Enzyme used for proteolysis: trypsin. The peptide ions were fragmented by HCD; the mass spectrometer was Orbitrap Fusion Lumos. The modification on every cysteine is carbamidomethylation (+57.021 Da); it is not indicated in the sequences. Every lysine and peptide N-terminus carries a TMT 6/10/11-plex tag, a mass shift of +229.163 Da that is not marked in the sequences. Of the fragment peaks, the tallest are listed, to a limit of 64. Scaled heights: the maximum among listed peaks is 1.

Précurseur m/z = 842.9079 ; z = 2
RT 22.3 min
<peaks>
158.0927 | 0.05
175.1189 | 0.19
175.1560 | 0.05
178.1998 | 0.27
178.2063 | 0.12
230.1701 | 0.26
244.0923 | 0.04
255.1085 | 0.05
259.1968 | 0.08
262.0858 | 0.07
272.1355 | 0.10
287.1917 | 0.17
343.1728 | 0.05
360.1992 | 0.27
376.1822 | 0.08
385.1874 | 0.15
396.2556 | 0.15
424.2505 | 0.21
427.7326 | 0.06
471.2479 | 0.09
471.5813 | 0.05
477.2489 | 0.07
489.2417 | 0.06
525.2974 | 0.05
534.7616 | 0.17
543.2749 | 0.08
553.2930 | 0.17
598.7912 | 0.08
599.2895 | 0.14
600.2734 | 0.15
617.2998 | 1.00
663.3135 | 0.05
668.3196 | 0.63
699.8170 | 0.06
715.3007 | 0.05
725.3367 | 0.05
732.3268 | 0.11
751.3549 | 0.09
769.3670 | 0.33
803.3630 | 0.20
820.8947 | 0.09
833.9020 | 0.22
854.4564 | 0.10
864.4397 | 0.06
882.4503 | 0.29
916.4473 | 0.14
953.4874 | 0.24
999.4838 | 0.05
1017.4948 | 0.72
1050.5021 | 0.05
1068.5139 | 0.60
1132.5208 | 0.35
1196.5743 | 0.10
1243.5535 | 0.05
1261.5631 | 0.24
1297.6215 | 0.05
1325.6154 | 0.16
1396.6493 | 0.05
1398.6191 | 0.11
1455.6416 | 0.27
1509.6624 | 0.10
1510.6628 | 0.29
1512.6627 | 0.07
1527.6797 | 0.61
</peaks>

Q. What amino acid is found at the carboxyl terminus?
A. R, arginine.

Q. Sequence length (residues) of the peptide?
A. Residues: 13.

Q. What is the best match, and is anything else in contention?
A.
* GHEDTIADQEANR (99%)

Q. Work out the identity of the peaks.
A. 175.1189 y1, 360.1992 y3, 489.2417 y4, 617.2998 y5, 732.3268 y6, 803.3630 y7, 916.4473 y8, 1017.4948 y9, 1132.5208 y10, 1261.5631 y11, 1398.6191 y12, 699.8170 y12++, 287.1917 b1, 424.2505 b2, 553.2930 b3, 668.3196 b4, 769.3670 b5, 882.4503 b6, 953.4874 b7, 477.2489 b7++, 1068.5139 b8, 534.7616 b8++, 1196.5743 b9, 598.7912 b9++, 1325.6154 b10, 663.3135 b10++, 1396.6493 b11, 158.0927 y1-NH3, 272.1355 y2-NH3, 343.1728 y3-NH3, 599.2895 y5-H2O, 600.2734 y5-NH3, 715.3007 y6-NH3, 999.4838 y9-H2O, 1243.5535 y11-H2O, 751.3549 b5-H2O, 864.4397 b6-H2O, 1050.5021 b8-H2O, 259.1968 a1, 396.2556 a2, 525.2974 a3, 854.4564 a6, 1297.6215 a10, 833.9020 parent-H2O++, 244.0923 int DQ, 230.1701 intact tag

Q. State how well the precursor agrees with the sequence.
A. Since the calculated m/z is 842.9080, the error works out to -0.2 ppm.

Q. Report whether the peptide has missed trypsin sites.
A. There are none.

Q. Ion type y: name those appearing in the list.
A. y1, y3, y4, y5, y6, y7, y8, y9, y10, y11 and y12.